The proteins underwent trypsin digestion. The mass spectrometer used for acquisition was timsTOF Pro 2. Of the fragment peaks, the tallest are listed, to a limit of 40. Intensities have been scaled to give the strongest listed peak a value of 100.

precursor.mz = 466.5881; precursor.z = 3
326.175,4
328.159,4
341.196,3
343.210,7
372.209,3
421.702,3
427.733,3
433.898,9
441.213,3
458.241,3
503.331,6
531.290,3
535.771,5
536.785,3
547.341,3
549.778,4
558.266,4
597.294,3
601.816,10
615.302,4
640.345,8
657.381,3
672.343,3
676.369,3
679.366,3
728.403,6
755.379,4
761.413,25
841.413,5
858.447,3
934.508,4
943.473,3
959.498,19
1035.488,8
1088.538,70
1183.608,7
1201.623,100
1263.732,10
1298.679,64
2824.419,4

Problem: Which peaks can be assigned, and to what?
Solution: y3 343.210 | y6 657.381 | y8 858.447 | y9 959.498 | y10 1088.538 | y11 1201.623 | y12 1298.679 | y6-NH3 640.345 | y8-NH3 841.413 | y10-H2O²⁺ 535.771 | y11-H2O 1183.608

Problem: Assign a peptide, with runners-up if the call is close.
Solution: VPLETNSSARPAR
Conf.: 99%

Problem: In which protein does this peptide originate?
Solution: Protein FAM83C (FAM83C, Q9BQN1), residues 608 to 620.